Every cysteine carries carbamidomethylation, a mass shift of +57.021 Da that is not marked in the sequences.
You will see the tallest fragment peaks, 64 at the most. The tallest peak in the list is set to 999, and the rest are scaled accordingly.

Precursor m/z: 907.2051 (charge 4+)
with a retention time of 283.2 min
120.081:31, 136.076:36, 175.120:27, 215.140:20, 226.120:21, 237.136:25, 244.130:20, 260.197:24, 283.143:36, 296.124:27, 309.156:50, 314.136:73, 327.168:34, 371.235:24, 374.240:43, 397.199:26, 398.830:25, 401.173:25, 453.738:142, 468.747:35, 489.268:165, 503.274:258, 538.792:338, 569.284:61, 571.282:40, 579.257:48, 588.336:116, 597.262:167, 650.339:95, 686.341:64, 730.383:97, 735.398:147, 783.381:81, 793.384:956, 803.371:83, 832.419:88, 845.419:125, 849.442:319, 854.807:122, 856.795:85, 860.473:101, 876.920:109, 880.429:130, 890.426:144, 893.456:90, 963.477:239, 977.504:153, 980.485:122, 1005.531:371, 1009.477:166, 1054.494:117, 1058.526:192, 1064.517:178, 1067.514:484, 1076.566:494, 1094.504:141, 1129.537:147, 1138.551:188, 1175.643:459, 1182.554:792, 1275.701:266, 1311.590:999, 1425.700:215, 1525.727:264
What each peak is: 260.197 [y2] | 374.240 [y3] | 489.268 [y4] | 588.336 [y5] | 735.398 [y6] | 849.442 [y7] | 980.485 [y8] | 1067.514 [y9] | 1182.554 [y10] | 1311.590 [y11] | 1525.727 [y13] | 237.136 [b2] | 597.262 [b6] | 793.384 [b8] | 397.199 [b8 2+] | 453.738 [b9 2+] | 1005.531 [b10] | 503.274 [b10 2+] | 1076.566 [b11] | 538.792 [b11 2+] | 1175.643 [b12] | 832.419 [y7-NH3] | 579.257 [b6-H2O] | 215.140 [int. TI] | 226.120 [int. PQ] | 296.124 [int. PTD-H2O] | 309.156 [int. PQT-H2O] | 314.136 [int. PTD] | 327.168 [int. PQT] | 120.081 [immonium F]
Best candidate: VHSEGSPVIVAVVNSSPTDPQTIEDSMNFVDNLK (99%)
Modifications: none; Theoretical neutral mass: 3624.7618 Da; Share of listed intensity explained: 66%; Cleavages seen: 18 of 33; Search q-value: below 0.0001; Order not fixed by the main ion series: V1-H2, S3-S6, P7-V8, V13-Q21, T22-I23, L33-K34

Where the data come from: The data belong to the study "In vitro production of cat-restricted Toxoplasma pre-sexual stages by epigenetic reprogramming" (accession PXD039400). Species listed for the study: Homo sapiens and Toxoplasma gondii RH. Recorded for this sample: strain: RH AP2XII-1 mAID / AP2XI-2 mAID; material: infected human foreskin fibroblast cells; genotype: AP2XII-1 and AP2XI-2 conditional double knockdown (auxin-inducible degron); treatment: indole-3-acetic acid (AP2 depletion); time: 48 h; medium: DMEM with 10% fetal bovine serum. Proteins were subjected to digestion with trypsin. What were the spectra measured on? Q Exactive HF.